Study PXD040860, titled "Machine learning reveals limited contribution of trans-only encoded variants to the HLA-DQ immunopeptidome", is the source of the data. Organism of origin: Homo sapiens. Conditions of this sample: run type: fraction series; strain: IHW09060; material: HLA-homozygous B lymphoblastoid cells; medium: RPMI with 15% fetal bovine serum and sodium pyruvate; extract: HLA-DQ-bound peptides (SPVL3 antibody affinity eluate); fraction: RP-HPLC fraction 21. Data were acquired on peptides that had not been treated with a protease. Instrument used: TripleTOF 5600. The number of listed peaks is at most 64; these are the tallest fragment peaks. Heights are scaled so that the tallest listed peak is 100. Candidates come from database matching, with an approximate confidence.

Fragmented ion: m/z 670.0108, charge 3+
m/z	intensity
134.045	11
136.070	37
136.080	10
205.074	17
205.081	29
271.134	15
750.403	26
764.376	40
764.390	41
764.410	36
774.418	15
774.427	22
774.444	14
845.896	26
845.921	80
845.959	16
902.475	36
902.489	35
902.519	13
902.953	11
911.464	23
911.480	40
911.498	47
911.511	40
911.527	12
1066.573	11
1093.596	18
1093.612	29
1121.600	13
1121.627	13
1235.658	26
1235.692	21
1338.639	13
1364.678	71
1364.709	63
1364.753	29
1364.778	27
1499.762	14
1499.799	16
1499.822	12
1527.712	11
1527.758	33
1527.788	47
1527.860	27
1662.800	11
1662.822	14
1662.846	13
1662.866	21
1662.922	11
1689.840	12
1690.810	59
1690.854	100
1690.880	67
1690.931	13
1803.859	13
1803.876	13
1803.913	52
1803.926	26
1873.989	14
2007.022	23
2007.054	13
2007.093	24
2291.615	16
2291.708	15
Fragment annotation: 134.045 (y1), 205.081 (y2), 271.134 (b3), 764.390 (b13++), 774.427 (b7), 845.921 (b14++), 902.475 (b15++), 911.480 (b8), 1121.627 (b10), 1235.658 (b11), 1364.709 (b12), 1499.762 (a13), 1527.758 (b13), 1662.846 (a14), 1690.854 (b14), 1803.913 (b15)
Assignment: AAQFVTRHPINEYYIAD
Assignment confidence: 99%
Lower-ranked matches: none
PTMs: none
Formula: C92H134N24O27
Calculated mass: 2006.9850 Da
Error: +12.7 ppm
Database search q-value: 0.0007
Protein: Sortilin-related receptor (SORL1, Q92673)
Neutral mass: 2007.011 Da
Residues the ladder does not order: A1-Q3, F4-R7, P9-I10